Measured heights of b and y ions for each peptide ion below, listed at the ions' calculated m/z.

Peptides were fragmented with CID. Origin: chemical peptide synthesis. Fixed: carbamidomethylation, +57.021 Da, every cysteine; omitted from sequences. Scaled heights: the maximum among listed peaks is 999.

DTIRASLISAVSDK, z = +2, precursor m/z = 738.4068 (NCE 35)
  217.0819 [2] b2+
  262.1397 [91] y2+
  330.1660 [5] b3+
  349.1718 [410] y3+
  360.2003 [2] y7++
  379.2138 [7] b7++
  435.7558 [12] b8++
  448.2402 [160] y4+
  460.2584 [21] y9++
  479.2718 [30] b9++
  486.2671 [72] b4+
  514.7904 [24] b10++
  519.2773 [119] y5+
  557.3042 [27] b5+
  564.3246 [14] b11++
  573.8275 [28] y11++
  606.3093 [412] y6+
  630.3695 [48] y12++
  644.3362 [67] b6+
  665.3541 [22] b13++
  680.8934 [999] y13++
  719.3934 [148] y7+
  757.4203 [224] b7+
  832.4775 [65] y8+
  870.5043 [567] b8+
  919.5095 [103] y9+
  957.5364 [214] b9+
  990.5466 [150] y10+
  1028.5735 [556] b10+
  1127.6418 [762] b11+
  1146.6477 [16] y11+
  1214.6740 [272] b12+
  1259.7318 [5] y12+
  1329.7009 [474] b13+

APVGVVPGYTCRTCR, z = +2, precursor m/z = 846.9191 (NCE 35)
  268.1656 [61] b3+
  325.1870 [301] b4+
  335.1496 [30] y2+
  424.2554 [623] b5+
  436.1973 [153] y3+
  508.7237 [57] y7++
  523.3239 [543] b6+
  537.2344 [44] y8++
  585.7608 [999] y9++
  592.2984 [192] y4+
  620.3766 [59] b7+
  629.3240 [36] b12++
  635.2950 [343] y10++
  677.3981 [148] b8+
  713.3399 [530] y12++
  752.3290 [63] y5+
  759.8632 [120] b14++
  762.8741 [368] y13++
  811.4005 [654] y14++
  840.4614 [39] b9+
  853.3767 [27] y6+
  941.5091 [41] b10+
  1016.4401 [47] y7+
  1073.4615 [24] y8+
  1101.5398 [29] b11+
  1170.5143 [789] y9+
  1257.6409 [110] b12+
  1269.5826 [170] y10+
  1358.6885 [26] b13+
  1368.6511 [39] y11+
  1425.6726 [44] y12+
  1518.7192 [182] b14+
  1524.7410 [20] y13+

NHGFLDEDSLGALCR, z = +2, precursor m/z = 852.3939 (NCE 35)
  252.1091 [73] b2+
  309.1306 [93] b3+
  335.1496 [34] y2+
  407.1799 [3] b7++
  446.2213 [32] y8++
  448.2337 [98] y3+
  456.1990 [80] b4+
  508.2094 [16] b9++
  510.7426 [9] y9++
  519.2708 [84] y4+
  568.2560 [12] y10++
  569.2831 [118] b5+
  576.2922 [212] y5+
  593.2622 [71] b11++
  624.7981 [36] y11++
  684.3100 [154] b6+
  685.3228 [64] b13++
  689.3763 [76] y6+
  726.8430 [17] y13++
  776.4083 [403] y7+
  795.3725 [999] y14++
  813.3526 [100] b7+
  891.4353 [133] y8+
  928.3795 [225] b8+
  1015.4116 [42] b9+
  1020.4778 [291] y9+
  1128.4956 [96] b10+
  1135.5048 [379] y10+
  1185.5171 [57] b11+
  1248.5889 [366] y11+
  1256.5542 [81] b12+
  1369.6383 [43] b13+
  1395.6573 [131] y12+
  1452.6787 [603] y13+
  1529.6689 [52] b14+

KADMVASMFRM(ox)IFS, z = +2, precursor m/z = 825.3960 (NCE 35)
  253.1183 [12] y2+
  315.1663 [37] b3+
  352.1758 [2] b7++
  366.2024 [7] y3+
  446.2068 [18] b4+
  513.2377 [12] y4+
  545.2752 [81] b5+
  553.2621 [2] y9++
  569.2808 [43] b10++
  602.7963 [17] y10++
  616.3123 [65] b6+
  642.7985 [100] b11++
  668.3165 [31] y11++
  669.3389 [106] y5+
  699.3405 [673] b12++
  703.3444 [51] b7+
  761.3486 [50] y13++
  772.8748 [999] b13++
  816.4073 [155] y6+
  834.3848 [29] b8+
  947.4478 [51] y7+
  981.4532 [37] b9+
  1034.4797 [154] y8+
  1105.5168 [190] y9+
  1137.5543 [45] b10+
  1204.5853 [71] y10+
  1284.5897 [29] b11+
  1335.6259 [91] y11+
  1397.6738 [23] b12+
  1450.6527 [32] y12+
  1521.6898 [35] y13+

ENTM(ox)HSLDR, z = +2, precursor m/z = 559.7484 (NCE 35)
  175.1190 [298] y1+
  244.0928 [179] b2+
  290.1459 [163] y2+
  315.1210 [167] b5++
  358.6371 [195] b6++
  387.6818 [153] y6++
  403.2299 [267] y3+
  415.1791 [17] b7++
  438.2056 [819] y7++
  490.2620 [999] y4+
  492.1759 [319] b4+
  495.2271 [817] y8++
  627.3209 [780] y5+
  629.2348 [194] b5+
  716.2668 [140] b6+
  774.3563 [386] y6+
  829.3509 [75] b7+
  875.4040 [231] y7+
  944.3778 [246] b8+

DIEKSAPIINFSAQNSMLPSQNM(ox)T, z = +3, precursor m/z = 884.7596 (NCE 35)
  267.1009 [2] y2+
  287.1476 [3] b5++
  358.1609 [6] b3+
  371.1925 [2] b7++
  381.1439 [26] y3+
  484.2766 [7] b9++
  486.2558 [12] b4+
  509.2024 [13] y4+
  541.2980 [18] b10++
  573.2878 [8] b5+
  596.2344 [15] y5+
  614.8323 [33] b11++
  644.3250 [79] b6+
  658.3483 [48] b12++
  693.2872 [815] y6+
  741.3777 [31] b7+
  757.8961 [46] b14++
  806.3713 [213] y7+
  814.9175 [63] b15++
  854.4618 [118] b8+
  858.4336 [105] b16++
  923.9538 [200] b17++
  937.4117 [35] y8+
  967.5459 [127] b9+
  980.4958 [999] b18++
  1024.4438 [45] y9+
  1029.0222 [25] b19++
  1072.5382 [52] b20++
  1081.5887 [58] b10+
  1136.5675 [73] b21++
  1138.4867 [34] y10+
  1148.0591 [16] y21++
  1193.5890 [50] b22++
  1212.5803 [15] y22++
  1228.6572 [16] b11+
  1266.5453 [23] y11+
  1315.6892 [11] b12+
  1337.5824 [18] y12+
  1386.7263 [5] b13+
  1424.6145 [22] y13+
  1514.7849 [4] b14+
  1571.6829 [4] y14+
  1628.8279 [1] b15+
  1685.7258 [10] y15+
  1715.8599 [1] b16+
  1798.8098 [1] y16+
  1846.9004 [1] b17+
  1959.9845 [2] b18+

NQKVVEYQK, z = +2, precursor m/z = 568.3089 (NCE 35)
  235.6397 [3] b4++
  243.1088 [275] b2+
  275.1714 [66] y2+
  284.1423 [4] y4++
  285.1739 [4] b5++
  371.2037 [81] b3+
  383.2107 [3] y6++
  431.2269 [15] b7++
  438.2347 [514] y3+
  447.2582 [206] y7++
  470.2722 [389] b4+
  495.2562 [30] b8++
  511.2875 [109] y8++
  666.3457 [833] y5+
  698.3832 [293] b6+
  765.4141 [999] y6+
  861.4465 [85] b7+
  893.5091 [830] y7+
  989.5051 [158] b8+
  1021.5677 [4] y8+

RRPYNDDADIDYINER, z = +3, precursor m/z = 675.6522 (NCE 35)
  287.1664 [14] b4++
  304.1616 [13] y2+
  313.2095 [31] b2+
  344.1879 [35] b5++
  347.6796 [2] y5++
  401.7014 [456] b6++
  405.1931 [3] y6++
  418.2045 [31] y3+
  459.2148 [832] b7++
  494.7334 [36] b8++
  519.2485 [3] y8++
  531.2885 [65] y4+
  552.2469 [999] b9++
  554.7671 [8] y9++
  573.3256 [9] b4+
  608.7889 [47] b10++
  612.2806 [34] y10++
  666.3024 [605] b11++
  669.7941 [47] y11++
  687.3685 [6] b5+
  694.3519 [528] y5+
  726.8155 [4] y12++
  747.8340 [87] b12++
  802.3954 [14] b6+
  804.3761 [50] b13++
  809.3788 [157] y6+
  856.8735 [48] y14++
  861.3975 [50] b14++
  917.4224 [25] b7+
  922.4629 [387] y7+
  925.9188 [184] b15++
  934.9241 [9] y15++
  988.4595 [3] b8+
  1037.4899 [52] y8+
  1103.4865 [5] b9+
  1108.5270 [260] y9+
  1216.5706 [1] b10+
  1223.5538 [166] y10+
  1331.5974 [1] b11+
  1338.5808 [6] y11+
  1452.6238 [2] y12+
  1615.6870 [1] y13+
  1712.7399 [3] y14+

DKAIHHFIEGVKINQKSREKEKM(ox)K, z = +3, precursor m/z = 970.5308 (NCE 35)
  276.1465 [4] y4++
  294.1482 [22] y2+
  315.1663 [19] b3+
  340.1940 [20] y5++
  422.2432 [62] y3+
  428.2504 [71] b4+
  481.7640 [2] b8++
  526.2819 [5] y8++
  546.2853 [5] b9++
  551.2858 [36] y4+
  565.3093 [287] b5+
  590.3293 [7] y9++
  624.3302 [12] b11++
  654.3586 [4] y10++
  679.3807 [38] y5+
  688.3777 [15] b12++
  702.3682 [208] b6+
  711.3801 [29] y11++
  744.9197 [41] b13++
  808.4233 [29] y6+
  849.4366 [144] b7+
  865.9705 [129] b15++
  881.5038 [36] y14++
  910.0145 [182] y15++
  930.0179 [172] b16++
  962.5207 [172] b8+
  973.5340 [7] b17++
  1031.0779 [200] y17++
  1051.5564 [63] y8+
  1051.5845 [63] b18++
  1091.5632 [119] b9+
  1104.6121 [490] y18++
  1116.1058 [125] b19++
  1148.5847 [30] b10+
  1173.1416 [999] y19++
  1180.1533 [285] b20++
  1241.6710 [992] y20++
  1244.6746 [172] b21++
  1247.6531 [81] b11+
  1298.2130 [246] y21++
  1307.7100 [6] y10+
  1308.7220 [350] b22++
  1333.7316 [129] y22++
  1375.7480 [11] b12+
  1397.7791 [21] y23++
  1421.7529 [22] y11+
  1534.8370 [11] y12+
  1602.8751 [5] b14+
  1662.9320 [9] y13+
  1730.9337 [5] b15+
  1819.0219 [11] y15+

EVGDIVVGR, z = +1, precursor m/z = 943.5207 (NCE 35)
  286.1397 [7] b3+
  331.2088 [17] y3+
  401.1667 [9] b4+
  430.2773 [29] y4+
  514.2507 [26] b5+
  543.3613 [999] y5+
  613.3192 [41] b6+
  658.3882 [24] y6+
  712.3876 [24] b7+
  715.4097 [31] y7+
  769.4091 [10] b8+
  814.4781 [327] y8+

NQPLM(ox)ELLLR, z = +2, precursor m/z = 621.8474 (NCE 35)
  175.1190 [4] y1+
  243.1088 [159] b2+
  288.2030 [35] y2+
  340.1616 [5] b3+
  395.7282 [1] y6++
  401.2871 [51] y3+
  452.2702 [2] y7++
  453.2456 [4] b4+
  500.7966 [277] y8++
  514.3712 [14] y4+
  564.8259 [31] y9++
  600.2810 [14] b5+
  643.4138 [29] y5+
  729.3236 [6] b6+
  790.4492 [33] y6+
  842.4077 [20] b7+
  903.5332 [17] y7+
  955.4918 [15] b8+
  1000.5859 [999] y8+
  1068.5758 [21] b9+